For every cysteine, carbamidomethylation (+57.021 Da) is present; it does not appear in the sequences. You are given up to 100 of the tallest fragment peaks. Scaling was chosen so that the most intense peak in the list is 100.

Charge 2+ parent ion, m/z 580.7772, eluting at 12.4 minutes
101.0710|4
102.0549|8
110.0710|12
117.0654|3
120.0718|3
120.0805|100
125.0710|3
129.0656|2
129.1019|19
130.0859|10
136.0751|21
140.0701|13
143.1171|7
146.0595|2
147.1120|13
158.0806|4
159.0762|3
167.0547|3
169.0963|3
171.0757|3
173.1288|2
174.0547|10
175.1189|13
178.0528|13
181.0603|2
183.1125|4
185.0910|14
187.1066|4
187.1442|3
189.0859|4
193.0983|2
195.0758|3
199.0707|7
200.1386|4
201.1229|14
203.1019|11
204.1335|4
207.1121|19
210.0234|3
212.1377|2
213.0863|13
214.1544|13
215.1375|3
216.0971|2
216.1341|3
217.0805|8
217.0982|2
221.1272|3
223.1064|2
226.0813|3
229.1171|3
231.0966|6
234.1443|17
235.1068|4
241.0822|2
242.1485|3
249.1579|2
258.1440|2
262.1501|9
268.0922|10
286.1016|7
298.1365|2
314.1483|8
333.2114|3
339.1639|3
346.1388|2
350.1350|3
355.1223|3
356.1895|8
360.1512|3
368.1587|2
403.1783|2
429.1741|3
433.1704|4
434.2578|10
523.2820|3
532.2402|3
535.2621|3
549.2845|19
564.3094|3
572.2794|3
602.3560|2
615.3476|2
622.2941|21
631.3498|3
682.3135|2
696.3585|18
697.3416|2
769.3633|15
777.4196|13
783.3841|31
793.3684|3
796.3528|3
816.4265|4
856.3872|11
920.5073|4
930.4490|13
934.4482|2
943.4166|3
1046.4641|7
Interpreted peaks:
ion	m/z
y1	147.1120
y2	234.1443
y3	333.2114
y4	434.2578
y5	549.2845
y6	696.3585
y7	783.3841
y8	930.4490
b2	231.0966
y1-H2O	129.1019
y1-NH3	130.0859
y2-H2O	216.1341
b2-H2O	213.0863
b3-H2O	360.1512
a1	102.0549
a2	203.1019
internal SFD	350.1350
internal DTVS	403.1783
imm F	120.0805
Proposed sequence: ETFSFDTVSK
Confidence: very strong, 99%
Mods: none; Error: +0.1 ppm; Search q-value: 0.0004; Protein match: Protein disulfide-isomerase 2 (pdi2, Q54EN4); Measured neutral mass: 1159.540 Da

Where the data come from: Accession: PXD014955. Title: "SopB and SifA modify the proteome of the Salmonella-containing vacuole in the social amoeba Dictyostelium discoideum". Organisms in this study: Dictyostelium discoideum and Salmonella enterica subsp. enterica serovar Typhimurium str. 14028S. Experimental condition: fraction: gel slice 3. Protein cleavage by trypsin. Which instrument and fragmentation? Q Exactive and HCD.